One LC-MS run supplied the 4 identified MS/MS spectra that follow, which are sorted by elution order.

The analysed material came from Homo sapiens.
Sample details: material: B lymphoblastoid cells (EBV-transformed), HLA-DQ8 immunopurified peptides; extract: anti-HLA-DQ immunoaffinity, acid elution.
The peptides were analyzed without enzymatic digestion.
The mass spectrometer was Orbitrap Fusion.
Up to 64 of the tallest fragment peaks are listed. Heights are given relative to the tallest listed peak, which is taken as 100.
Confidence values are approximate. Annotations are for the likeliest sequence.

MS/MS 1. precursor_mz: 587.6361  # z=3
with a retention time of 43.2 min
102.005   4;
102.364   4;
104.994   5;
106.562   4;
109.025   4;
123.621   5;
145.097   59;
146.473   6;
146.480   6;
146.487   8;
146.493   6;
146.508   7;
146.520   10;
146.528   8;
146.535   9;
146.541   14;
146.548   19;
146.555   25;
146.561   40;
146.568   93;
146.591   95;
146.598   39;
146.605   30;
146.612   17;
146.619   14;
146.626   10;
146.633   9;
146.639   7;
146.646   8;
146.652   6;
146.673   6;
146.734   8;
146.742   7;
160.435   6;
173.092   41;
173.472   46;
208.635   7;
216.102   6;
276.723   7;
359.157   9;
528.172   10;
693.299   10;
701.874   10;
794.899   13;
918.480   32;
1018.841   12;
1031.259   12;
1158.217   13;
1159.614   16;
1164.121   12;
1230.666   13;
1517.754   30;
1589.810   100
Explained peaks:
y7 918.480
y9 +QI 1159.614
y10 +A 1230.666
y12^2 +TA 701.874
y13 +D 1517.754
y14^2 +A 794.899
b2 +TA 173.092
b4 +AD 359.157
a2 145.097
Best hit: TAADTAAQITQRKWEA
Assignment confidence: probable, 90%
Explained intensity: 22%

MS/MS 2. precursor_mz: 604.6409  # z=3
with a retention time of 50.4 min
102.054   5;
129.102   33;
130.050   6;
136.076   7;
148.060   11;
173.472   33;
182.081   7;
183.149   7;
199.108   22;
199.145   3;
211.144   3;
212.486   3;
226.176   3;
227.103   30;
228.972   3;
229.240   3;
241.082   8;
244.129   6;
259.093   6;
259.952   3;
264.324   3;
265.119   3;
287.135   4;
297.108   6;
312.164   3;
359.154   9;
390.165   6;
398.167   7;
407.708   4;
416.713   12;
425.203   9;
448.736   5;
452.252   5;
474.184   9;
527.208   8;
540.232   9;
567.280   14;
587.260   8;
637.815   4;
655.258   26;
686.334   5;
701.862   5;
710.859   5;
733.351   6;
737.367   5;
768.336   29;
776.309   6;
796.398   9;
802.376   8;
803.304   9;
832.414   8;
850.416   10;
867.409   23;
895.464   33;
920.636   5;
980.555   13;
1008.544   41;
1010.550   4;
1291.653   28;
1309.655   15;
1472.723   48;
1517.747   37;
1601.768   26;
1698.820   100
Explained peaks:
y1 +Y 182.081
y2 +D 297.108
y3 +K 425.203
y4 +D 540.232
y5 +D 655.258
y6 +L 768.336
y7 +V 867.409
y12 1309.655
y13 +Y 1472.723
y14 +E 1601.768
y15 +P 1698.820
b2 +LP 211.144
y12-H2O 1291.653
a2 183.149
int. PE-CO 199.108
int. VV 199.145
int. PE 227.103
int. DK 244.129
int. DDK 359.154
int. PEY 390.165
int. DDKD 474.184
Imm-E 102.054
Imm-Y 136.076
Best hit: LPEYGGTKVVLDDKDY
Assignment confidence: secure, 99%
Explained intensity: 52%

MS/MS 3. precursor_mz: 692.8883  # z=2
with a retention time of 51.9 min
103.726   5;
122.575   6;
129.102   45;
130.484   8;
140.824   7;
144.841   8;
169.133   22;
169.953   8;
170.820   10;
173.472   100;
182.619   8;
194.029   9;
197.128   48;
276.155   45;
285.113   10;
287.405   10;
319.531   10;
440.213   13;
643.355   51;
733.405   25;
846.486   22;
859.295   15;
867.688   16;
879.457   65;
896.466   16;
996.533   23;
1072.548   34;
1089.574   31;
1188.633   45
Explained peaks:
y2 +KE 276.155
y7 733.405
y8 +L 846.486
y10 +QD 1089.574
y11 +V 1188.633
y12^2 +P 643.355
b2 +VP 197.128
b10 996.533
y10-NH3 1072.548
b9-H2O 879.457
a2 169.133
int. PVQD 440.213
Best hit: VPVQDLGSTVIKE
Assignment confidence: secure, 99%
Explained intensity: 59%

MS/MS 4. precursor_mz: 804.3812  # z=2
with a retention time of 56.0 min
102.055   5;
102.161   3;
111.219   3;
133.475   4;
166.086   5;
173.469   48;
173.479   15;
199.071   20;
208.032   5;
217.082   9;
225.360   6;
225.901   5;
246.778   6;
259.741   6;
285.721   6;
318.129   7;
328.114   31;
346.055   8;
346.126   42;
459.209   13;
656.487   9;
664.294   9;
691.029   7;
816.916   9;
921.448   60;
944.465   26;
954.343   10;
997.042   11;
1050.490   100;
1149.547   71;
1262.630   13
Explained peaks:
y1 +F 166.086
y7 664.294
y9 +TR 921.448
y10 +E 1050.490
y11 +V 1149.547
y12 +L 1262.630
b2 +DT 217.082
b3 +E 346.126
b4 +L 459.209
b8 944.465
b2-H2O 199.071
b3-H2O 328.114
a3 318.129
Imm-E 102.055
Best hit: DTELVETRPAGDGTF
Assignment confidence: secure, 99%
Explained intensity: 72%